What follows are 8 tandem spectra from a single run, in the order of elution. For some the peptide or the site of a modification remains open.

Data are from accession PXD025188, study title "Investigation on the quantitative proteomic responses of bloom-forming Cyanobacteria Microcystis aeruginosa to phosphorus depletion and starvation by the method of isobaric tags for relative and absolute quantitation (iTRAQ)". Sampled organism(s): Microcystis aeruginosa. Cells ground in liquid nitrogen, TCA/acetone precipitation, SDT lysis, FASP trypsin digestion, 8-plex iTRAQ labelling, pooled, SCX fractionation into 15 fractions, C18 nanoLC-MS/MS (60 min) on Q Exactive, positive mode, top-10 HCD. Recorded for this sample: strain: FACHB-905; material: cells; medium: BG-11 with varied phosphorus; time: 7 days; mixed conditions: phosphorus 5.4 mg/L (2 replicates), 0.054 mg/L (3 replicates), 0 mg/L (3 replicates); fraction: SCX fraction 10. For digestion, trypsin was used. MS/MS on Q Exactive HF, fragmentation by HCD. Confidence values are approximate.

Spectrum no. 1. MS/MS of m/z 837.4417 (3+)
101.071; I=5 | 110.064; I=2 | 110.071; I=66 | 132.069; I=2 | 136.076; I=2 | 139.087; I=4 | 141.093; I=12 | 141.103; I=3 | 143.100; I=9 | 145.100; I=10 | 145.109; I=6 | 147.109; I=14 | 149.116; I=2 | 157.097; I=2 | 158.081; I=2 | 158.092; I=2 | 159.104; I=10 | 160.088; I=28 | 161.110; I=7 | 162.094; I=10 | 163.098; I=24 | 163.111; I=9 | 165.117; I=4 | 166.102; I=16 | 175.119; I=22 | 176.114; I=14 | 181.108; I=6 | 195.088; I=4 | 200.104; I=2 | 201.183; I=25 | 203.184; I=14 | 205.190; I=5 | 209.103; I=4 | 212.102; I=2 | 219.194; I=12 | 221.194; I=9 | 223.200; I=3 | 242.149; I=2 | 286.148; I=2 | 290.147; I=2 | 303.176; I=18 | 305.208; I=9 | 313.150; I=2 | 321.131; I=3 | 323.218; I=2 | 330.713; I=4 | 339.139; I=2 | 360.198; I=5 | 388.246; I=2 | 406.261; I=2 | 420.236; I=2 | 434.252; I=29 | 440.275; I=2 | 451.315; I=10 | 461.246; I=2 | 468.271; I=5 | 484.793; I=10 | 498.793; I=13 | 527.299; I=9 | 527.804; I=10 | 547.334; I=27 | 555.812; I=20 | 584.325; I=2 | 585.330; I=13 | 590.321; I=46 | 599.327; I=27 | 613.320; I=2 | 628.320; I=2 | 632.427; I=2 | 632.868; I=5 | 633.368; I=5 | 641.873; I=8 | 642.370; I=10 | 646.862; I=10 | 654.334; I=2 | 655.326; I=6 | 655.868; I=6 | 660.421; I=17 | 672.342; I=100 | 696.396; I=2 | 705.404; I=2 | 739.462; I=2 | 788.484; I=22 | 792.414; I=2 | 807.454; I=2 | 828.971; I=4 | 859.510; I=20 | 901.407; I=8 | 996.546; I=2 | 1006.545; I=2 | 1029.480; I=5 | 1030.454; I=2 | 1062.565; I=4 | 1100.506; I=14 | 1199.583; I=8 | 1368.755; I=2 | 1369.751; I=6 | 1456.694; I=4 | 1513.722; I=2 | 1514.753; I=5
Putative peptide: [+304.2054]-EIIQAHGGSIVAQNDPNTGGAR with an M+1 precursor [high]
Chemical formula: C98[13C]7H173N34[15N]O36 | Bond coverage: 18 of 21 | Protein's organism: Microcystis aeruginosa | Neutral mass: 2509.303 Da (M+1 peak) | Order not shown by the fragments: N14-D15, P16-N17, G20-A21
Peaks accounted for: 101.071 = imm Q | 110.071 = imm H | 158.092 = y1-NH3 | 175.119 = y1 | 181.108 = AH-CO internal | 195.088 = HG internal | 200.104 = QA internal | 209.103 = AH internal | 212.102 = PN internal | 242.149 = IQ internal | 286.148 = y3-NH3 | 303.176 = y3 | 313.150 = PNT internal | 339.139 = HGGS internal | 360.198 = y4 | 406.261 = a1 | 434.252 = b1 | 461.246 = y5 | 498.793 = b6^2 | 527.299 = b7^2 | 527.804 = b7^2 13C | 547.334 = b2 | 555.812 = b8^2 | 590.321 = b9-H2O^2 | 599.327 = b9^2 | 632.427 = a3 | 646.862 = b10-H2O^2 | 654.334 = y7-H2O | 655.868 = b10^2 | 660.421 = b3 | 672.342 = y7 | 696.396 = b11-H2O^2 | 705.404 = b11^2 | 788.484 = b4 | 859.510 = b5 | 901.407 = y9 | 1029.480 = y10 | 1100.506 = y11 | 1199.583 = y12 | 1456.694 = y15 | 1513.722 = y16

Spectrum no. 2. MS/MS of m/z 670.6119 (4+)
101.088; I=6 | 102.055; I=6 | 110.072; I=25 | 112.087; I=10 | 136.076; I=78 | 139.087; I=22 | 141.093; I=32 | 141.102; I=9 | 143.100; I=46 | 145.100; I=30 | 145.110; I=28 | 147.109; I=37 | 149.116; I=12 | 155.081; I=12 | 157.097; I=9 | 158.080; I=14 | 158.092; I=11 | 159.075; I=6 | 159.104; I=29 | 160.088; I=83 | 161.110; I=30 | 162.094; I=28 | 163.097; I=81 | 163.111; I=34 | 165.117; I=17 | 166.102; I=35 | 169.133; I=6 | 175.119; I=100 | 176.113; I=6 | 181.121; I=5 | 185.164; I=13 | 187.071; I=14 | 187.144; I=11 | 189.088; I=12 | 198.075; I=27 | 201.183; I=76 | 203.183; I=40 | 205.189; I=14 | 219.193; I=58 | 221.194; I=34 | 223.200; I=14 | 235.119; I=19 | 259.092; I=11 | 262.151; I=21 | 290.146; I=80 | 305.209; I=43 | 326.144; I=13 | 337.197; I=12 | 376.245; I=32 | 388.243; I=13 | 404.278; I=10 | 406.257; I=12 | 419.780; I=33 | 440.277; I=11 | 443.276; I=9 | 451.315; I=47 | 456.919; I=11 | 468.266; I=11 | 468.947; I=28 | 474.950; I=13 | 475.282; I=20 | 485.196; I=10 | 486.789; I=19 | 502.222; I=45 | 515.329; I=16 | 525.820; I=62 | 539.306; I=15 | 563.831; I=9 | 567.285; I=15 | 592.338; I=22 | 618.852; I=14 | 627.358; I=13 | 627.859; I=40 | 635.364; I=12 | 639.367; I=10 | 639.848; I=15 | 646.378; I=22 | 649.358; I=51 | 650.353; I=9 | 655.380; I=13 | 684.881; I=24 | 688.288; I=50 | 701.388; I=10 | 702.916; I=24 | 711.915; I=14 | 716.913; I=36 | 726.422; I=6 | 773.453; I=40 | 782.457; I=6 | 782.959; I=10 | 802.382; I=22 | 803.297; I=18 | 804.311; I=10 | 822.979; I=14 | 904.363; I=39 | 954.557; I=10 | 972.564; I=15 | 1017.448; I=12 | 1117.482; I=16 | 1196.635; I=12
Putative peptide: [+304.2054]-TK[+304.2054]PN[+0.9840]GETILVITDGEPDDR [high]
Chemical formula: C101[13C]14H191N29[15N]2O41 | Mass error: -1.5 ppm | Bond coverage: 11 of 18 | Protein's organism: Microcystis aeruginosa | Neutral mass: 2678.418 Da | Order not shown by the fragments: P3-N4, G5-E6, T7-L9, T12-D13, G14-E15, P16-D17
Peaks accounted for: 102.055 = imm E | 112.087 = imm R-NH3 | 158.092 = y1-NH3 | 175.119 = y1 | 290.146 = y2 | 305.209 = whole tag | 406.257 = b1 | 419.780 = b2^2 | 485.196 = y4-NH3 | 502.222 = y4 | 525.820 = b4^2 | 618.852 = b6^2 | 688.288 = y6 | 716.913 = b8-H2O^2 | 773.453 = b9-H2O^2 | 782.457 = b9^2 | 782.959 = b9^2 13C | 822.979 = b10-H2O^2 | 904.363 = y8 | 1017.448 = y9

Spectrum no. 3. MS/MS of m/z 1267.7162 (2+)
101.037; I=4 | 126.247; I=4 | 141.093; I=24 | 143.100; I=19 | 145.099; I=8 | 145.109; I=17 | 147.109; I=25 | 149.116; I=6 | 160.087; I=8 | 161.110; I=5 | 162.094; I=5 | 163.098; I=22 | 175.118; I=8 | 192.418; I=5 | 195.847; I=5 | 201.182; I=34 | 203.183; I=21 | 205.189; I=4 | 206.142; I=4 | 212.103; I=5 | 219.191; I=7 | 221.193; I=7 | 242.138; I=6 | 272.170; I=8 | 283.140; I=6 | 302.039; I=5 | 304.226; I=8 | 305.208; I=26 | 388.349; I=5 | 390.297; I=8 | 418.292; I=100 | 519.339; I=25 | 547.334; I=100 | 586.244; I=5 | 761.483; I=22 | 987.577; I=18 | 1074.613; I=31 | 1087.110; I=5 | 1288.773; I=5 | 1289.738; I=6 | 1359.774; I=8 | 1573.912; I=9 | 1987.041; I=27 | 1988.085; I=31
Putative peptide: [+304.2054]-LEPNAMTLATISPEGK[+304.2054]PR with an M+1 precursor [fairly high]
Chemical formula: C97[13C]14H189N29[15N]2O33S | Bond coverage: 9 of 17 | Protein's organism: Microcystis aeruginosa | Neutral mass: 2533.418 Da (M+1 peak) | Order not shown by the fragments: P3-M6, T7-L8, A9-I11, P13-E14, G15-K16
Peaks accounted for: 175.118 = y1 | 212.103 = PN internal | 272.170 = y2 | 305.208 = whole tag | 390.297 = a1 | 418.292 = b1 | 519.339 = a2 | 547.334 = b2 | 761.483 = y4 | 987.577 = y6 | 1074.613 = y7 | 1359.774 = y10 | 1573.912 = y12

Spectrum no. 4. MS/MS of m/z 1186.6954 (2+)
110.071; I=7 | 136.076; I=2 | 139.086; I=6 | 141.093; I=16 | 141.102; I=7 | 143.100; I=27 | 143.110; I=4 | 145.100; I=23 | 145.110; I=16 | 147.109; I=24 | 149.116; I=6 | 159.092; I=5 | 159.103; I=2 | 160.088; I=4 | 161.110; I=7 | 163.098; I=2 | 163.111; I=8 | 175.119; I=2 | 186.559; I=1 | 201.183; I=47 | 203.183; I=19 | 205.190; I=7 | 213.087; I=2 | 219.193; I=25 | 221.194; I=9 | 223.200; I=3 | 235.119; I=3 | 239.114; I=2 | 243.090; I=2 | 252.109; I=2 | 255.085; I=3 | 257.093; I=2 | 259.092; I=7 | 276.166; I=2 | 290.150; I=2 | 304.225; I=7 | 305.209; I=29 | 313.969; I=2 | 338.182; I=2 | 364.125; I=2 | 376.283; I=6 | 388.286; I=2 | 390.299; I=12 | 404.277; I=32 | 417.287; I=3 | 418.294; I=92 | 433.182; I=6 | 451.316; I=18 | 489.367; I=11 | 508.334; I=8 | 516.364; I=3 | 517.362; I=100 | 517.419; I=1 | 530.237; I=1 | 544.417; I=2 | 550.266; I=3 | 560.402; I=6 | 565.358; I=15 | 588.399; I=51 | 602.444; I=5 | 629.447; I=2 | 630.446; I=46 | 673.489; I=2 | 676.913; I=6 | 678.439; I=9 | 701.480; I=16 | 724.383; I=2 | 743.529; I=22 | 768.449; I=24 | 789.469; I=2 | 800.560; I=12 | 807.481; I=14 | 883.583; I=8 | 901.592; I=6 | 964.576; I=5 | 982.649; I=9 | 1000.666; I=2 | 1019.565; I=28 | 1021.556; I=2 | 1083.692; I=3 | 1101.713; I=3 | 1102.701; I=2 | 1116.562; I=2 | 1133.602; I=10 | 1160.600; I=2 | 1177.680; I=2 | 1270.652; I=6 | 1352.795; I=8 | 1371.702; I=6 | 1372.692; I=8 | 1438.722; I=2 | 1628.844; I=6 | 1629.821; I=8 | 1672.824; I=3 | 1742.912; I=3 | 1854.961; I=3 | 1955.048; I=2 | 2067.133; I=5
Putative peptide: [+304.2054]-LVILGTVTHNPDELGGK[+304.2054] with an M+1 precursor [high]
Chemical formula: C92[13C]14H179N27[15N]2O31 | Bond coverage: 14 of 16 | Protein's organism: Microcystis aeruginosa | Neutral mass: 2371.376 Da (M+1 peak) | Order not shown by the fragments: G5-T6, P11-D12
Peaks accounted for: 110.071 = imm H | 213.087 = PD internal | 239.114 = TH internal | 252.109 = HN internal | 305.209 = whole tag | 338.182 = VTH internal | 390.299 = a1 | 418.294 = b1 | 451.316 = y1 | 489.367 = a2 | 508.334 = y2 | 517.362 = b2 | 565.358 = y3 | 602.444 = a3 | 630.446 = b3 | 676.913 = b10^2 | 678.439 = y4 | 743.529 = b4 | 789.469 = y5-H2O | 807.481 = y5 | 883.583 = b6-H2O | 901.592 = b6 | 982.649 = b7-H2O | 1000.666 = b7 | 1019.565 = y7 | 1083.692 = b8-H2O | 1101.713 = b8 | 1133.602 = y8 | 1177.680 = p-NH3^2 | 1270.652 = y9 | 1371.702 = y10 | 1628.844 = y13

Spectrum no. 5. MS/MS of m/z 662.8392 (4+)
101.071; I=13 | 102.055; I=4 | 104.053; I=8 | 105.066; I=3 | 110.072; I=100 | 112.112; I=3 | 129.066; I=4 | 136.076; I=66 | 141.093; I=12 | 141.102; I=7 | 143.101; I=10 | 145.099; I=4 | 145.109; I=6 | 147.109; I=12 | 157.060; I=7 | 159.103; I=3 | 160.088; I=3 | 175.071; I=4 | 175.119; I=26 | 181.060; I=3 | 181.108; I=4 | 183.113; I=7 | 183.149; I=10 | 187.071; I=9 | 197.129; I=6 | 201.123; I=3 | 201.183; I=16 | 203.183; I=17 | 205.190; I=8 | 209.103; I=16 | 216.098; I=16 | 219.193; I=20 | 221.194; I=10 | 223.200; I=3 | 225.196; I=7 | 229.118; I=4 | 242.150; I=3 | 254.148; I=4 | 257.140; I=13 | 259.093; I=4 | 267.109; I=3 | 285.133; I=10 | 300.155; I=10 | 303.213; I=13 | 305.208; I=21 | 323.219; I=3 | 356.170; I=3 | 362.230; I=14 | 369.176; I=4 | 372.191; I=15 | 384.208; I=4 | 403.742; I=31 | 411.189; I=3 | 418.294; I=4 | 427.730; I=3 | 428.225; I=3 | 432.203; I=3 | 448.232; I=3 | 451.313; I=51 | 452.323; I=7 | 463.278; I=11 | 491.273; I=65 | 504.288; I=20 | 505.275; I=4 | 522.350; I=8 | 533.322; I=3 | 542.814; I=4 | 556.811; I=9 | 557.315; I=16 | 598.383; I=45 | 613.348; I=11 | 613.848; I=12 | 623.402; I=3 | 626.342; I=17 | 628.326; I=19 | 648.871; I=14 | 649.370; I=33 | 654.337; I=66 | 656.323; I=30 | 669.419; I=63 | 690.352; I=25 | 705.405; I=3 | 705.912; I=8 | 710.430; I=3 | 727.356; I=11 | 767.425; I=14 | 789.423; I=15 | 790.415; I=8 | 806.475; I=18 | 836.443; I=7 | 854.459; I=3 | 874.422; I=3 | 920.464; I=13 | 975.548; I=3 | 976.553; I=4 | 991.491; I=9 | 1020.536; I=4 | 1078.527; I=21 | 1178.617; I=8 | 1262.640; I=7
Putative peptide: no reliable match
Neutral mass: 2647.328 Da

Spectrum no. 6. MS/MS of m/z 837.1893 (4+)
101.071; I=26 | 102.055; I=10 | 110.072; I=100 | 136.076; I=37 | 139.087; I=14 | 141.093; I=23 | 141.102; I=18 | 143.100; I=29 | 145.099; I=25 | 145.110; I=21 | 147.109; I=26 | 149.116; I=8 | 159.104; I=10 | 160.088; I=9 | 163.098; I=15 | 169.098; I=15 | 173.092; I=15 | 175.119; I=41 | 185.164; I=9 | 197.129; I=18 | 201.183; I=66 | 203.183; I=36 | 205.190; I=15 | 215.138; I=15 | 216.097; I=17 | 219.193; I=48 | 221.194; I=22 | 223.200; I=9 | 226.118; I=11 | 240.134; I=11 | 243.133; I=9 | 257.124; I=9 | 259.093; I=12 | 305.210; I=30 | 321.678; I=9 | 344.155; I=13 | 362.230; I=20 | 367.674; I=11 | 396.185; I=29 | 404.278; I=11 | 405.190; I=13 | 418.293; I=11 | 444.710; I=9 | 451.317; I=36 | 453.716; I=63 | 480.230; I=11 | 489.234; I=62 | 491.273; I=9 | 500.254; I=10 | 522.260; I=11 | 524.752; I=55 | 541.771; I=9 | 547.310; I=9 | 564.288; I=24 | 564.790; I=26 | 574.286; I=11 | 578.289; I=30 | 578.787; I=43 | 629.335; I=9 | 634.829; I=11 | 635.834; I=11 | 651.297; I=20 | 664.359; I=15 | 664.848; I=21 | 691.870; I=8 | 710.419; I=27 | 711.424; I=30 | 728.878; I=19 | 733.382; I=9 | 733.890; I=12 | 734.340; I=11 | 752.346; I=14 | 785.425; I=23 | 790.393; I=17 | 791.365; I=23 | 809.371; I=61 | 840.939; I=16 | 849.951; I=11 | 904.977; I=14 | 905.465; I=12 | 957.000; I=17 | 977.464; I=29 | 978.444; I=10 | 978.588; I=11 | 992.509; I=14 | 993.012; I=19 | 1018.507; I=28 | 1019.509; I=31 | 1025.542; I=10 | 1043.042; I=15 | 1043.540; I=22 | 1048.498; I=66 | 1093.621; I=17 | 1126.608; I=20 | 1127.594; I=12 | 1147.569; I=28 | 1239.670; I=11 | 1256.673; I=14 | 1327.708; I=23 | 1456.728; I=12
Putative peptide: [+304.2054]-GC[+57.0215]ETGPAAVITASQQLEAYDEELK[+304.2054]R with an M+1 precursor [high]
Chemical formula: C129[13C]14H234N38[15N]2O49S | Bond coverage: 18 of 24 | Neutral mass: 3344.728 Da (M+1 peak) | Order not shown by the fragments: P6-A7, S13-Q15, E21-K24
Peaks accounted for: 101.071 = imm Q | 102.055 = imm E | 136.076 = imm Y | 175.119 = y1 | 226.118 = GPA internal | 240.134 = PAA internal | 305.210 = whole tag | 344.155 = SQQ internal | 362.230 = b1 | 522.260 = b2 | 547.310 = y6^2 | 651.297 = b3 | 664.359 = y8^2 | 728.878 = y9^2 | 733.382 = y16^3 | 734.340 = b4-H2O | 752.346 = b4 | 785.425 = y10^2 | 791.365 = b5-H2O | 809.371 = b5 | 840.939 = y11-NH3^2 | 904.977 = y12-NH3^2 | 957.000 = y13^2 | 977.464 = b7 | 978.588 = y5 | 992.509 = y14^2 | 993.012 = y14^2 13C | 1043.042 = y15^2 | 1043.540 = y15^2 13C | 1048.498 = b8 | 1093.621 = y6 | 1147.569 = b9 | 1239.670 = y7-NH3 | 1256.673 = y7 | 1327.708 = y8

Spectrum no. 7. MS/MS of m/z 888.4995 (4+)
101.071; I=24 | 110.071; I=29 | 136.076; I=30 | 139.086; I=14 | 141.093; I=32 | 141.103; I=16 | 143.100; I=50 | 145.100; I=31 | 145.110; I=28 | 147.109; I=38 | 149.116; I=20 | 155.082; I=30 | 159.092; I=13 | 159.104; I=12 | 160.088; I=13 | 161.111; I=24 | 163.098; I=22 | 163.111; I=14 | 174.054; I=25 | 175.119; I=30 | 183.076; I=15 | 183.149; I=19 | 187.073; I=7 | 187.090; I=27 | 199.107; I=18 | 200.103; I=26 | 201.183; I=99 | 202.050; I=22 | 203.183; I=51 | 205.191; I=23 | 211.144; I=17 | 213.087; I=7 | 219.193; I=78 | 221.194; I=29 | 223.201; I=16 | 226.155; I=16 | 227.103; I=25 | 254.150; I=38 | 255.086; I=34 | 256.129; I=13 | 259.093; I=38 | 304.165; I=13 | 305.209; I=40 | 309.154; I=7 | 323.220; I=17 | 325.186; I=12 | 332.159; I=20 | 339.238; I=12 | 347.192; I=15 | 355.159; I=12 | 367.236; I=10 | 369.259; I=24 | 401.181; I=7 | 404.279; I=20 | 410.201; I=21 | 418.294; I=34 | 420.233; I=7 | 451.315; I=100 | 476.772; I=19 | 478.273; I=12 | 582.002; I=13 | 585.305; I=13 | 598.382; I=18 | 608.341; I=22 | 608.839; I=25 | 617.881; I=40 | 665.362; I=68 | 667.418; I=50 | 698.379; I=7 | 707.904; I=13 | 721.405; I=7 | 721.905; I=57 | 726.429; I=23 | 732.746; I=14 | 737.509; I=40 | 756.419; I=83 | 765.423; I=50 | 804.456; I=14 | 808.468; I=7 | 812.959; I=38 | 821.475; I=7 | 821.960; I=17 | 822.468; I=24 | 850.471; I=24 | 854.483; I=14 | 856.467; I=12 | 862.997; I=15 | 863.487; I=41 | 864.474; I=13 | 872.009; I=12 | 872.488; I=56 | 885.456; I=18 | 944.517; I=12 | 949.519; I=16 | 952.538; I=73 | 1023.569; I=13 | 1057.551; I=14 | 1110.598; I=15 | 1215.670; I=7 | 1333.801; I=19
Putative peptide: [+304.2054]-K[+304.2054]PGTIEVPPNTPLN[+0.9840]QAILTAGDFDK[+304.2054] with an M+1 precursor [low] / [+304.2054]-K[+304.2054]PGTIEVPPNTPLNQ[+0.9840]AILTAGDFDK[+304.2054] with an M+1 precursor [very low] / [+304.2054]-K[+304.2054]PGTIEVPPNTPLN[+0.9840]Q[+0.9840]AILTAGDFDK[+304.2054] [very low]
Neutral mass: 3549.969 Da (M+1 peak)
Peaks accounted for for the leading candidate: 101.071 = imm Q | 305.209 = whole tag | 369.259 = b1^2 | 451.315 = y1 | 617.881 = b6^2 | 667.418 = b7^2 | 737.509 = b1 | 872.009 = b11^2 | 885.456 = y5 | 1057.551 = y7

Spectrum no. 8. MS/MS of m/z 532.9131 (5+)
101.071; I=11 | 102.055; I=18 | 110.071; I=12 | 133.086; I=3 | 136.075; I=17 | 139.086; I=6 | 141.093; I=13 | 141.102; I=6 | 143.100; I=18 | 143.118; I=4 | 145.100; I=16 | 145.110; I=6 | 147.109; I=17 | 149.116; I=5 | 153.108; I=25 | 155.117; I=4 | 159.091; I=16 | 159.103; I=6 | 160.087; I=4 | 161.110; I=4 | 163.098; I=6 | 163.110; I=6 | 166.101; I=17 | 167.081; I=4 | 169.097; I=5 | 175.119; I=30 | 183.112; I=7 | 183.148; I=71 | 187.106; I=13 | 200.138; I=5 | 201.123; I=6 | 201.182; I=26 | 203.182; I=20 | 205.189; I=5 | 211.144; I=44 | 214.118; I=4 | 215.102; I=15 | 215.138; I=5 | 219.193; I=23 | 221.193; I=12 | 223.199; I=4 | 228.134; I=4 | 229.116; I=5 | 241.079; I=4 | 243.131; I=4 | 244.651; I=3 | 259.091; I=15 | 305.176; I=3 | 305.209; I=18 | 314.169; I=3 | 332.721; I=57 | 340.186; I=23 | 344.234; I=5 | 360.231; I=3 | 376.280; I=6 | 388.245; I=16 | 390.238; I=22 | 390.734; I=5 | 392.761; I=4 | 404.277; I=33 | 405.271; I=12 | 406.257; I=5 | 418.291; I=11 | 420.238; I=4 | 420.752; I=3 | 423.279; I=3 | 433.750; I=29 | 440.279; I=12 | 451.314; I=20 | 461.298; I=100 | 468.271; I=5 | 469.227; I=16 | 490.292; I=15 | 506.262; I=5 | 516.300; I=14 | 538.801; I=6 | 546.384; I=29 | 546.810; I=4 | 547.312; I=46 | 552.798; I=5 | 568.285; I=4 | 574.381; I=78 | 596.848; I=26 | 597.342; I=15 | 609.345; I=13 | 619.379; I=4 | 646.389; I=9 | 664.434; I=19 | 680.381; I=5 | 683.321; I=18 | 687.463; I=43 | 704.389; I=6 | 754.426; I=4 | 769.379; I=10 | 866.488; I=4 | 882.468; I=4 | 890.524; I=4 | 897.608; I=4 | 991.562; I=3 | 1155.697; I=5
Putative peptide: [+304.2054]-VGILPLEEVDVVNLSN[+0.9840]GK[+304.2054]R [high]
Chemical formula: C104[13C]14H202N30[15N]2O36 | Mass error: -3.0 ppm | Bond coverage: 14 of 18 | Protein's organism: Microcystis aeruginosa | Neutral mass: 2659.529 Da | Order not shown by the fragments: P5-L6, V9-D10, G17-K18
Peaks accounted for: 102.055 = imm E | 175.119 = y1 | 183.112 = LS-H2O internal | 183.148 = LP-CO internal | 187.106 = VD-CO internal | 200.138 = NL-CO internal | 201.123 = LS internal | 211.144 = LP internal | 214.118 = VN internal | 215.102 = VD internal | 215.138 = LE-CO internal | 228.134 = NL internal | 229.116 = EV internal | 241.079 = EE-H2O internal | 243.131 = LE internal | 259.091 = EE internal | 305.209 = whole tag | 314.169 = VDV internal | 332.721 = y3^2 | 340.186 = PLE internal | 376.280 = a1 | 390.238 = y4^2 | 404.277 = b1 | 433.750 = y5^2 | 461.298 = b2 | 469.227 = PLEE internal | 490.292 = y6^2 | 538.801 = y7-NH3^2 | 546.384 = a3 | 547.312 = y7^2 | 574.381 = b3 | 596.848 = y8^2 | 646.389 = y9^2 | 664.434 = y3 | 683.321 = PLEEVD internal | 687.463 = b4 | 866.488 = y5 | 882.468 = y13^2 | 897.608 = b6 | 1155.697 = b8